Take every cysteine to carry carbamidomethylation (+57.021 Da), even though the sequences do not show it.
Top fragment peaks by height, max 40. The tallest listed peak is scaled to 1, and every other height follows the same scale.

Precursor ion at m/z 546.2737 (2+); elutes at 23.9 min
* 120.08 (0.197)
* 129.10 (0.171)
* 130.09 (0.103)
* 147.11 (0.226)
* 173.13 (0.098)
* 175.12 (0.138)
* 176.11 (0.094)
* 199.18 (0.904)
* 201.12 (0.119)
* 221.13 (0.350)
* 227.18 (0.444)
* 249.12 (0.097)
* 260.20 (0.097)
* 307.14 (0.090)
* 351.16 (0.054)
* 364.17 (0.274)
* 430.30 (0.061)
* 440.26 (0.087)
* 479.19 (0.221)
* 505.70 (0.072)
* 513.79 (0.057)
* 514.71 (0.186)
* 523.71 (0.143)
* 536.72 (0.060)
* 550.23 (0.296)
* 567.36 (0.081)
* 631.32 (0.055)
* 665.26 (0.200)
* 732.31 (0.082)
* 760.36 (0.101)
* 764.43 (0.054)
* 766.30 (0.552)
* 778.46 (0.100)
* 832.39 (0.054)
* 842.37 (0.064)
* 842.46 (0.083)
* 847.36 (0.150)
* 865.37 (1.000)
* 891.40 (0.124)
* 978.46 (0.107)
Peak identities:
  147.11 y1 +K
  307.14 y2 +C
  364.17 y3 +G
  479.19 y4 +N[Deamidated]
  550.23 y5 +A
  665.26 y6 +D
  766.30 y7 +T
  865.37 y8 +V
  978.46 y9 +I
  227.18 b2 +LI
  129.10 y1-H2O
  130.09 y1-NH3
  847.36 y8-H2O
  199.18 a2
  173.13 VT-CO internal
  201.12 VT internal
Top candidate: LIVTDAN[Deamidated]GCK
Probability correct: 0.99
Mods: deamidation on N7; Matched intensity: 67%; Species: Flavobacterium johnsoniae; Measured neutral mass: 1090.533 Da; Order not fixed by the main ion series: none

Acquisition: The origin of the sample is Flavobacterium johnsoniae UW101. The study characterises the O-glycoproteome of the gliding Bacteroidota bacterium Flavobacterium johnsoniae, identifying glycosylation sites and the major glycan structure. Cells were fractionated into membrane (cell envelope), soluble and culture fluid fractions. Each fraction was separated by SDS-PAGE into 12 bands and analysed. Cells fractionated into membrane, soluble and culture fluid; SDS-PAGE, 12 gel bands excised, in-gel trypsin digestion; label-free LC-MS/MS on Orbitrap Fusion Lumos. Experimental condition: strain: UW101; extract: SDS-PAGE gel bands, trypsin digest. The protease used was trypsin. Data were collected on Orbitrap Fusion Lumos.